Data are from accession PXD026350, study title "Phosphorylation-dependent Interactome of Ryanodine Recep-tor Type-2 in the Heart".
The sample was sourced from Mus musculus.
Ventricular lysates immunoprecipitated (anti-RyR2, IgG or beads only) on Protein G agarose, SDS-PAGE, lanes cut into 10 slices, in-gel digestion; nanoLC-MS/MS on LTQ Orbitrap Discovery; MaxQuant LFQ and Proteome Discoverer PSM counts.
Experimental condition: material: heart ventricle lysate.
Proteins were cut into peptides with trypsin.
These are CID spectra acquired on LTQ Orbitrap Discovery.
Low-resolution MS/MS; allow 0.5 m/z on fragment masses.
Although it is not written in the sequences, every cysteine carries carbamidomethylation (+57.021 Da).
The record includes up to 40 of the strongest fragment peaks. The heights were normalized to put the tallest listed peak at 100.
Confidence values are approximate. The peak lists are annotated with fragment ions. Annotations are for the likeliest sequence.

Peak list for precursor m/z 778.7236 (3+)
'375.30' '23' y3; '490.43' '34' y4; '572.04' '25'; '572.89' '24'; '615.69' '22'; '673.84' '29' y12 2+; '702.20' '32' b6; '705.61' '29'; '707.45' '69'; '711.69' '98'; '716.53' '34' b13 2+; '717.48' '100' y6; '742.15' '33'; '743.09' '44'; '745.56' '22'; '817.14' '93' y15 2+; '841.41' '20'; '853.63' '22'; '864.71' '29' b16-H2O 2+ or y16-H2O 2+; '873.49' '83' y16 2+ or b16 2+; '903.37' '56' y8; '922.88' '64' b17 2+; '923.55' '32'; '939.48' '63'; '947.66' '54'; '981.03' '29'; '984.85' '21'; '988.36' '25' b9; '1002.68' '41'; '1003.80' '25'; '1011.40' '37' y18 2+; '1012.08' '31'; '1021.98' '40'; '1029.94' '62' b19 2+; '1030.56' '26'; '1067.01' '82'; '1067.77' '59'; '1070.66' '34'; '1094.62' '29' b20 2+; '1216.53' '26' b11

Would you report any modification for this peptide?
Reportable modification: yes; oxidation on M5.

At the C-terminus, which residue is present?
K, lysine.

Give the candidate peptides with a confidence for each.
ALQEM[+15.9949]LANTVEKSEGQVDVEK [99%]

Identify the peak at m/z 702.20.
m/z 702.20 is due to b6, that is, the first 6 residues (ALQEML), charge 1+.

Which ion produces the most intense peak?
For m/z 717.48, the assignment is y6: the last 6 residues (QVDVEK), charge 1+.

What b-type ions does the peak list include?
b6, b9, b11, b13, b17, b19 and b20.